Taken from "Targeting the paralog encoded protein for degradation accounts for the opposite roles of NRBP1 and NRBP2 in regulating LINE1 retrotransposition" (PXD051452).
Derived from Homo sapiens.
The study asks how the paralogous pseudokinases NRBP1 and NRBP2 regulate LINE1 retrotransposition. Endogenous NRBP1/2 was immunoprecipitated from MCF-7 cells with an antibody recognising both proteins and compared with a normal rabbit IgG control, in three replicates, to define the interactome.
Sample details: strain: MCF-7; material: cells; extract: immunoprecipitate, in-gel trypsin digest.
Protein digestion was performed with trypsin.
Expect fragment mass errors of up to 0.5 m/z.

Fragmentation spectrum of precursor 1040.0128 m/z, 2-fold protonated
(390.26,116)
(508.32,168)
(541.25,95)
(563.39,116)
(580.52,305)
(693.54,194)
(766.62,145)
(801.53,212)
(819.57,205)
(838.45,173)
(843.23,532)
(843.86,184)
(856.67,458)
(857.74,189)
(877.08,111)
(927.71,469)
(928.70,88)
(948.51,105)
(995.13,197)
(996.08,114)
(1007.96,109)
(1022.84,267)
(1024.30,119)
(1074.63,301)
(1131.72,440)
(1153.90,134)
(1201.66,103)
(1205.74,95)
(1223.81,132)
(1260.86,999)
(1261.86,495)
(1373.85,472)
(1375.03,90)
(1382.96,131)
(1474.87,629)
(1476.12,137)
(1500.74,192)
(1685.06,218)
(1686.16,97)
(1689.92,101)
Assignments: 390.26 y4, 580.52 y5, 693.54 y6, 856.67 y7, 927.71 y8, 1074.63 y9, 1131.72 y10, 1260.86 y11, 1373.85 y12, 1474.87 y13, 1685.06 y15, 843.23 y15 2+, 819.57 b8, 948.51 b9, 1223.81 b12, 1689.92 b15, 563.39 y5-NH3, 801.53 b8-H2O, 1205.74 b12-H2O, 857.74 y7 isotope, 928.70 y8 isotope, 1261.86 y11 isotope, 1375.03 y12 isotope, 1686.16 y15 isotope
Possible peptides:
  SSGYPLTIEGFAYLW[Trp->Kynurenin]SGAR - 90%
Modified residues: oxidation to kynurenine on W15; Molecular formula: C96H139N23O29; Matched intensity: 75%; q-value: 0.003; From protein: Heterogeneous nuclear ribonucleoprotein U-like protein 1 (HNRNPUL1, Q9BUJ2); Position in protein: 229-247; Organism: Homo sapiens; Measured neutral mass: 2078.011 Da